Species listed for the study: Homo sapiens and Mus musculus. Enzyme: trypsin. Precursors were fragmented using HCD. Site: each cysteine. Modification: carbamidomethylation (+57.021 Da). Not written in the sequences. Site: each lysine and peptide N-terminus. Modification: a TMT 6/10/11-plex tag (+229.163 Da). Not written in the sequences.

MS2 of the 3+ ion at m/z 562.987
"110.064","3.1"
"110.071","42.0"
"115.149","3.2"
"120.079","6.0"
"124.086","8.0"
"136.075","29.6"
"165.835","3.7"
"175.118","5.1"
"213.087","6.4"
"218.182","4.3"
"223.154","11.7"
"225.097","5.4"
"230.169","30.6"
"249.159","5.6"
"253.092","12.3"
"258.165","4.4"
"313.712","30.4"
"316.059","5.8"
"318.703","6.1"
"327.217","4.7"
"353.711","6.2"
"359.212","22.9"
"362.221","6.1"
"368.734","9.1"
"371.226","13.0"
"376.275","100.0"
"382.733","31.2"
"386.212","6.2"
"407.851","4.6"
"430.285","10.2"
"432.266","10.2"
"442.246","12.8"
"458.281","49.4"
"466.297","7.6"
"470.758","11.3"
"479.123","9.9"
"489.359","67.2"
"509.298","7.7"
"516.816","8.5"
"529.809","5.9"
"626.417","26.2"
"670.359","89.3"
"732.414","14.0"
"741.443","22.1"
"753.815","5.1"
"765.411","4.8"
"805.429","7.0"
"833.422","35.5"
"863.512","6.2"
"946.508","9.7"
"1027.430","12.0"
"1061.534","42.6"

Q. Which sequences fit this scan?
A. EVPDYLDHIK (99%)

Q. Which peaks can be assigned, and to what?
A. 376.28 (y1 +K), 489.36 (y2 +I), 626.42 (y3 +H), 313.71 (y3 2+), 741.44 (y4 +D), 371.23 (y4 2+), 509.30 (y6 2+ +YL), 359.21 (b1 +E), 458.28 (b2 +V), 670.36 (b4 +PD), 833.42 (b5 +Y), 946.51 (b6 +L), 1061.53 (b7 +D), 362.22 (y4-H2O 2+), 430.29 (a2), 805.43 (a5), 213.09 (internal-PD), 225.10 (internal-DH-CO), 253.09 (internal-DH), 110.07 (immonium H), 136.08 (immonium Y), 230.17 (intact tag)

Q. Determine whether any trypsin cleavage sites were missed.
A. No missed cleavages.

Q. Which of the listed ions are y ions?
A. y1, y2, y3, y4 and y6.

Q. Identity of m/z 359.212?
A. m/z 359.212, ion b1, the first residue (E), charge 1+.

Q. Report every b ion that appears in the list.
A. b1, b2, b4, b5, b6 and b7.